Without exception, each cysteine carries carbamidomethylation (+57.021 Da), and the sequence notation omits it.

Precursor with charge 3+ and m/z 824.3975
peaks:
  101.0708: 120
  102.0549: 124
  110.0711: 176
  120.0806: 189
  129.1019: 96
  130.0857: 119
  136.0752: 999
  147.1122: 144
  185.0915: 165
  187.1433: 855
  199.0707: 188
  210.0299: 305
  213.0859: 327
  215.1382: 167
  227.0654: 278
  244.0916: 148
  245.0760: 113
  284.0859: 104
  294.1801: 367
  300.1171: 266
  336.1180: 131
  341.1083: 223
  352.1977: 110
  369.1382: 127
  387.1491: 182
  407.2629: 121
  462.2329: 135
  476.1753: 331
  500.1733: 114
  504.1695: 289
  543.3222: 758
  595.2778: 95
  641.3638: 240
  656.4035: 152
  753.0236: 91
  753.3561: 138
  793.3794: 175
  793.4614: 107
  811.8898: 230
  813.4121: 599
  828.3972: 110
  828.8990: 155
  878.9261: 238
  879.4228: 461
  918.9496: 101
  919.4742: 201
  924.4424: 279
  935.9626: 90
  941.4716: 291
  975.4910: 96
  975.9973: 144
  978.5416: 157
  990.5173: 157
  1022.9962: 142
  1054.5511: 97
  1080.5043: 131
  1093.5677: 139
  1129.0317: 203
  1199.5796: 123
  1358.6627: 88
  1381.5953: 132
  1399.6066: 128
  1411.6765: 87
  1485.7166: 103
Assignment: EDGGYLTIHQDTSIQGDSFIFK
Conf.: very strong
Next best: none close
Elemental formula: C110H163N27O38; Calculated monoisotopic mass: 2470.1652 Da; Precursor error: +2.2 ppm; Intensity explained: 53%; Neutral mass: 2470.171 Da
Peaks accounted for:
imm(Q)	101.0708
a1	102.0549
imm(H)	110.0711
imm(F)	120.0806
y1-H2O	129.1019
y1-NH3	130.0857
imm(Y)	136.0752
y1	147.1122
LT-CO internal	187.1433
LT internal	215.1382
b2-H2O	227.0654
QD internal	244.0916
b2	245.0760
b3-H2O	284.0859
y2	294.1801
b4-H2O	341.1083
TIH internal	352.1977
y3	407.2629
y8-H2O++	462.2329
b5-H2O	504.1695
y5	641.3638
y14++	811.8898
y7	813.4121
y16++	918.9496
y8-NH3	924.4424
y8	941.4716
y17++	975.4910
y17++ isotope	975.9973
y9	1054.5511
b13-H2O	1399.6066
y13	1485.7166

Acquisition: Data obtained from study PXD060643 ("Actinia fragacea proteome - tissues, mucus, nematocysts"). Biological source: Actinia fragacea. Sample conditions: extract: SDT buffer protein extract, trypsin digest. Protein cleavage by trypsin. Spectra were acquired on Q Exactive HF.